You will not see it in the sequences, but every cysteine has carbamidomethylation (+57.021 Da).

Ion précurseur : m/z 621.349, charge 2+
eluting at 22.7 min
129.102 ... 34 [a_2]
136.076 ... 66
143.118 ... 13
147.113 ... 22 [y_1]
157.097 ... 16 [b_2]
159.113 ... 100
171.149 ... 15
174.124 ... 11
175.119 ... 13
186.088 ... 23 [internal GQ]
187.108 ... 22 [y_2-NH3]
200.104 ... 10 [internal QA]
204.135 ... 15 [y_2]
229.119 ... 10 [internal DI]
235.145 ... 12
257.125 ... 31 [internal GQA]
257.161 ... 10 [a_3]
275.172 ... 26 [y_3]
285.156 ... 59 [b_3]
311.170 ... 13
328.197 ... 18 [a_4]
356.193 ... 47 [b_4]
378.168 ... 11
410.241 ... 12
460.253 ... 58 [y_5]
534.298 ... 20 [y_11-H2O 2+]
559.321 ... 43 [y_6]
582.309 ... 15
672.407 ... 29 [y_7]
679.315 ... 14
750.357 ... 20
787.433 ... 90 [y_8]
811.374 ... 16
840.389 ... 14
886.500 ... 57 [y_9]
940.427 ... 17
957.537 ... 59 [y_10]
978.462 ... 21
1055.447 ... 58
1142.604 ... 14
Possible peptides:
#1 VGQAVDIVGQAGK [almost certain]
PTMs: none; Formula: C53H92N16O18; Bonds covered: 10 of 12; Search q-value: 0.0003; Order not shown by the fragments: V1-G2, G9-Q10

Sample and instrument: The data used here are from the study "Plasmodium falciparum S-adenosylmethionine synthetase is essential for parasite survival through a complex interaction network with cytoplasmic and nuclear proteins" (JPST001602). Cleavage enzyme: trypsin. Peptides were fragmented with HCD.